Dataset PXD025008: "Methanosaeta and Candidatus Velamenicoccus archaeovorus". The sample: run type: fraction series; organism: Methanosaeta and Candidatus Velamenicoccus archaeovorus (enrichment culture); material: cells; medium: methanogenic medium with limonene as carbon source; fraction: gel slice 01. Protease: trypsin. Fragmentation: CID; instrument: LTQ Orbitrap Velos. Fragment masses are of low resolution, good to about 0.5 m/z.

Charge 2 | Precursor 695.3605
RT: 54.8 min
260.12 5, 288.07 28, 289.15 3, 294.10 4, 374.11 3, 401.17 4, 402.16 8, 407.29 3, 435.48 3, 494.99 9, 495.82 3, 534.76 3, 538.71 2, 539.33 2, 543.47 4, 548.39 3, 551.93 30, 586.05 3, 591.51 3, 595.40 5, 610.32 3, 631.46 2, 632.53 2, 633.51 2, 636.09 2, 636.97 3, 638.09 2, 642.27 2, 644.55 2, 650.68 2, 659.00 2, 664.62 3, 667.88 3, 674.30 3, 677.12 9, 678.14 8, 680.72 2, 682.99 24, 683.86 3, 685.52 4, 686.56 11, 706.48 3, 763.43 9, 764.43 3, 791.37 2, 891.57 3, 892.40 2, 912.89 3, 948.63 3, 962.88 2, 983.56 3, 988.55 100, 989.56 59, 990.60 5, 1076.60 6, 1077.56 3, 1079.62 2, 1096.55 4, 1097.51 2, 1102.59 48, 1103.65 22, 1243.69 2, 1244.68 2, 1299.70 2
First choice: TWNPQGDALIFK (99%)
PTMs: none | Elemental formula: C65H96N16O18 | Error: -1.7 ppm | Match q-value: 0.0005
Matched peaks:
y2 +FK	294.10
y3 +I	407.29
y5 +AL	591.51
y6 +D	706.48
y7 +G	763.43
y8 +Q	891.57
y9 +P	988.55
y9++	494.99
y10 +N	1102.59
y10++	551.93
b2 +TW	288.07
b3 +N	402.16
b9	983.56
b10 +I	1096.55
b11 +F	1243.69
b5-NH3	610.32
a2	260.12
a3	374.11
prec-H2O++	686.56
y7 isotope	764.43
y8 isotope	892.40
y9 isotope	989.56
b10 isotope	1097.51
y10 isotope	1103.65